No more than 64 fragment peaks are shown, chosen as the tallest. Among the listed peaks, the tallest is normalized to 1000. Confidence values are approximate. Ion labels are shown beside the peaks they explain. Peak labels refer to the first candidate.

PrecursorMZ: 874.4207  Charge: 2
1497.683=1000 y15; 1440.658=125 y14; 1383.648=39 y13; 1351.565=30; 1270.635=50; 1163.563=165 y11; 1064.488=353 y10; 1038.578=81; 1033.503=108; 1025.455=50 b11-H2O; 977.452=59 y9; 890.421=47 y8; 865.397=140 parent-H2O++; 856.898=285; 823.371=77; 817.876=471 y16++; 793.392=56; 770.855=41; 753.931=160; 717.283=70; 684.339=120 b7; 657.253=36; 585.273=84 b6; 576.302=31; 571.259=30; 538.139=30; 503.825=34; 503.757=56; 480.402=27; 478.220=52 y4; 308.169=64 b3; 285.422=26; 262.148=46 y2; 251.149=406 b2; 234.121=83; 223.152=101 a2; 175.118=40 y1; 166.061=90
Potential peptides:
- LHGGGYVSSGQNLSESR 99%
Chemical formula: C72H114N24O27
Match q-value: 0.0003
Residues whose order the peaks leave open: G5-Y6, G10-L13, S14-E15

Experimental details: In terms of species, the sample is from Arabidopsis thaliana. Sample conditions: strain: PSB-D cell culture; material: cell suspension culture cells. enzyme=trypsin. Instrument of acquisition: Q Exactive.